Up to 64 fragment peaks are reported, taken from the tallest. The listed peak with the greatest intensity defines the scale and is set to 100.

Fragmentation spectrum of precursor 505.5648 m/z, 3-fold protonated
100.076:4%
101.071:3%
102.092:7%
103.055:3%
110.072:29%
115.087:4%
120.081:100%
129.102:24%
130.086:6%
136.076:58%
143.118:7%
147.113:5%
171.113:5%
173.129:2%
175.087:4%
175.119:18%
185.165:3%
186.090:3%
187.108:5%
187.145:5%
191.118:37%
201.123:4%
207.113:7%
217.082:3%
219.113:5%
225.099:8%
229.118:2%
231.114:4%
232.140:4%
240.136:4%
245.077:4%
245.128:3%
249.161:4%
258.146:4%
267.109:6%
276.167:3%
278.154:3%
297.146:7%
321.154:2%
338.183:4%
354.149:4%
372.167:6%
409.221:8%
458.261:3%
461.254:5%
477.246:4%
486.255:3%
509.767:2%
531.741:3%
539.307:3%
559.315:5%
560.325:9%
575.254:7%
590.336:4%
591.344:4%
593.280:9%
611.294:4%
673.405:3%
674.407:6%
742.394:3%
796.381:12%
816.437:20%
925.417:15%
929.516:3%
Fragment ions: 175.12: y1 +R | 338.18: y2 +Y | 409.22: y3 +A | 611.29: y4 +W[+15.9949] | 796.38: y6 +GQ | 925.42: y7 +E | 531.74: y8^2 +H | 575.25: y9^2 +S | 219.11: b2 +AF | 321.15: y2-NH3 | 593.28: y4-H2O | 191.12: a2 | 186.09: int. GQ | 225.10: int. SH | 267.11: int. HE | 372.17: int. FSH | 101.07: immonium Q | 110.07: immonium H | 120.08: immonium F | 136.08: immonium Y
Ranking:
- AFFSHEGQW[+15.9949]AYR [90%]
PTMs: oxidation on W9 | Monoisotopic mass: 1513.6739 Da | Error: -0.9 ppm | Backbone bonds with an ion: 9 of 11 | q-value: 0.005 | Order not shown by the fragments: A1-F2, G7-Q8

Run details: The sample was prepared from Bacillus subtilis subsp. subtilis str. 168. Recorded for this sample: strain: 168. Proteolytic enzyme: trypsin. The instrument used was Q Exactive.